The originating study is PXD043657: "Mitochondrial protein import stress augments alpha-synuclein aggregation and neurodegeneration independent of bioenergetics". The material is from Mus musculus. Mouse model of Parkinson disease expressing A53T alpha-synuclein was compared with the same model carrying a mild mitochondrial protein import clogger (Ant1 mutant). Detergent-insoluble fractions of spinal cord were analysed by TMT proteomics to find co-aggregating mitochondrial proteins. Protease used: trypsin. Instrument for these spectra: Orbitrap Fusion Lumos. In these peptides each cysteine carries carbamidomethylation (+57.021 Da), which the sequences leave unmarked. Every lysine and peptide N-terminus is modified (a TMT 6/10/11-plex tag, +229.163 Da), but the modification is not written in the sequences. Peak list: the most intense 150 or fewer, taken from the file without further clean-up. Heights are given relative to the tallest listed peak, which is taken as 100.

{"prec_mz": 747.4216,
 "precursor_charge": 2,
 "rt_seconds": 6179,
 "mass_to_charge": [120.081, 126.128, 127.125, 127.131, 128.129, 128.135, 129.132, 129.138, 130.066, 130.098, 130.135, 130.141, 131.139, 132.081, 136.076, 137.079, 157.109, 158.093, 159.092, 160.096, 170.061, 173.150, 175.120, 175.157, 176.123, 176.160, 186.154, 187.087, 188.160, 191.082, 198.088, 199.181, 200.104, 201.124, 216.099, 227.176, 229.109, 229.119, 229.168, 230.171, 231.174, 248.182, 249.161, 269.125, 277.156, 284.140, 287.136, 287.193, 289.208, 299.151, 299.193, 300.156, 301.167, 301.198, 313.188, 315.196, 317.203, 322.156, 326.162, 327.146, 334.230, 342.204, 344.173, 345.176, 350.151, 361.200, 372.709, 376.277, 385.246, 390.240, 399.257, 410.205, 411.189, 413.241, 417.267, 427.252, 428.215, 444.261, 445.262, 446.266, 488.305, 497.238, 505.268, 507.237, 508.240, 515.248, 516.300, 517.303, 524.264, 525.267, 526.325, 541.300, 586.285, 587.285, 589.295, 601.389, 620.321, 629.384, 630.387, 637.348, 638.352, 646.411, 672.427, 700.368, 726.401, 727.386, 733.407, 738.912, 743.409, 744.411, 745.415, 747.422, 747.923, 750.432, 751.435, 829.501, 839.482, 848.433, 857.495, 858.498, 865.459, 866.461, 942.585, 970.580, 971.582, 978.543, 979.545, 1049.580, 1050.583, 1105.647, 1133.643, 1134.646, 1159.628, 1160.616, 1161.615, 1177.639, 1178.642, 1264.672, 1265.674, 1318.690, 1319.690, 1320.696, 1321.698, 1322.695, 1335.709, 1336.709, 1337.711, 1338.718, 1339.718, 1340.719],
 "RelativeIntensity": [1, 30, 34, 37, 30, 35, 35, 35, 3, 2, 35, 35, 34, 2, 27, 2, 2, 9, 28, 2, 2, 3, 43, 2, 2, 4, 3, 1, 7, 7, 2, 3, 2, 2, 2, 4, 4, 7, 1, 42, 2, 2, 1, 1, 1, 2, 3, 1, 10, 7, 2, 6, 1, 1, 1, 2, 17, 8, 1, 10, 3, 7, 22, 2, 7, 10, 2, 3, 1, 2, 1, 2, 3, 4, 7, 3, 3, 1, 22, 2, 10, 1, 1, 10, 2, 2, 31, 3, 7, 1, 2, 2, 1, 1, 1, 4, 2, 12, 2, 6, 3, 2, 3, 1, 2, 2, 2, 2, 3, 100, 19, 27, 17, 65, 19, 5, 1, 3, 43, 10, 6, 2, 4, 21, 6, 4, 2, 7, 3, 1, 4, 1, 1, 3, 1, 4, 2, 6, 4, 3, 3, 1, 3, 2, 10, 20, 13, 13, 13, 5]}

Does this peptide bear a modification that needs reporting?
Modifications to report: none.

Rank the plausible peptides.
SQAIDLLYWR [0.99]

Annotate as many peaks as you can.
[(744.411, "b5"), (750.432, "y5"), (857.495, "b6"), (175.120, "y1"), (230.171, "whole tag"), (127.131, "tag reporter"), (129.132, "tag reporter"), (130.141, "tag reporter"), (128.135, "tag reporter"), (129.138, "tag reporter"), (130.135, "tag reporter"), (127.125, "tag reporter"), (131.139, "tag reporter"), (516.300, "b3"), (128.129, "tag reporter"), (126.128, "tag reporter"), (159.092, "imm(W)"), (136.076, "imm(Y)"), (747.422, "parent++"), (445.262, "b2"), (344.173, "y2-NH3"), (970.580, "b7"), (745.415, "b5 iso1"), (751.435, "y5 iso1"), (317.203, "b1"), (747.923, "parent++ iso1"), (629.384, "b4"), (507.237, "y3-NH3"), (289.208, "a1"), (488.305, "a3"), (361.200, "y2"), (858.498, "b6 iso1"), (158.093, "y1-NH3"), (322.156, "internal YW-CO"), (350.151, "internal YW"), (524.264, "y3"), (417.267, "a2"), (1049.580, "y8"), (342.204, "internal IDL"), (229.119, "internal ID"), (865.459, "y6"), (300.156, "internal AID"), (637.348, "y4"), (971.582, "b7 iso1"), (829.501, "a6"), (601.389, "a4"), (227.176, "internal LL"), (413.241, "internal AIDL"), (978.543, "y7"), (1177.639, "y9"), (1133.643, "b8"), (942.585, "a7"), (517.303, "b3 iso1"), (428.215, "internal QAID"), (1050.583, "y8 iso1"), (848.433, "y6-NH3"), (427.252, "b2-H2O"), (1160.616, "y9-NH3"), (638.352, "y4 iso1"), (199.181, "internal LL-CO"), (390.240, "internal LLY"), (345.176, "y2-NH3 iso1"), (446.266, "b2 iso1"), (979.545, "y7 iso1"), (201.124, "internal ID-CO"), (726.401, "b5-H2O"), (620.321, "y4-NH3"), (866.461, "y6 iso1"), (1178.642, "y9 iso1"), (727.386, "b5-NH3"), (200.104, "internal QA"), (630.387, "b4 iso1"), (231.174, "whole tag iso1"), (508.240, "y3-NH3 iso1"), (733.407, "y5-NH3"), (176.123, "y1 iso1"), (738.912, "parent-NH3++"), (157.109, "y1-H2O"), (137.079, "imm(Y) iso1"), (160.096, "imm(W) iso1"), (505.268, "internal DLLY"), (313.188, "internal QAI"), (1105.647, "a8"), (277.156, "internal LY"), (249.161, "internal LY-CO"), (839.482, "b6-H2O"), (525.267, "y3 iso1"), (1161.615, "y9-NH3 iso1"), (1134.646, "b8 iso1"), (1159.628, "y9-H2O")]

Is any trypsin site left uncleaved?
Missed sites: 0.

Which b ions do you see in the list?
b1, b2, b3, b4, b5, b6, b7 and b8.

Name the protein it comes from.
Reticulon (Rtn1, A3QM89), residues 64 to 73.